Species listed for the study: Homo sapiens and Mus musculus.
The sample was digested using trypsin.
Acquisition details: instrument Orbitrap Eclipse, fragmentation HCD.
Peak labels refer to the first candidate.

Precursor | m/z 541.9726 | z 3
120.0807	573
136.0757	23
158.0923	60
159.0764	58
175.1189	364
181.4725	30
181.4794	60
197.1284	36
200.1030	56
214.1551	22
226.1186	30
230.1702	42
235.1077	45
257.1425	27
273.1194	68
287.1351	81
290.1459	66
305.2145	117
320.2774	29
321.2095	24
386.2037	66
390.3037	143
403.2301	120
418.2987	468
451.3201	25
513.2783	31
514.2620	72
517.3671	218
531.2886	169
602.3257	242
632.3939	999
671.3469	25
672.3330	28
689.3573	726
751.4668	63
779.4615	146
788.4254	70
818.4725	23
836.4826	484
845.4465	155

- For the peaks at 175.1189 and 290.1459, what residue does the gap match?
  Gap: 115.0270 | Match: aspartate (D) | Residue mass: 115.0269

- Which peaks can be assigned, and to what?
  - immonium F, 120.0807
- y1-NH3, 158.0923
- int(SA), 159.0764
- y1, 175.1189
- int(AQ), 200.1030
- y4-H2O++, 257.1425
- y2-NH3, 273.1194
- int(SAQ), 287.1351
- y2, 290.1459
- whole tag, 305.2145
- y3-NH3, 386.2037
- a1, 390.3037
- y3, 403.2301
- b1, 418.2987
- y4-H2O, 513.2783
- y4-NH3, 514.2620
- b2, 517.3671
- y4, 531.2886
- y5, 602.3257
- b3, 632.3939
- y6-H2O, 671.3469
- y6-NH3, 672.3330
- y6, 689.3573
- a4, 751.4668
- b4, 779.4615
- y7, 788.4254
- b5-H2O, 818.4725
- b5, 836.4826
- y8, 845.4465

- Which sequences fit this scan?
  [+304.2071]-LVDFGVSAQLDR 99%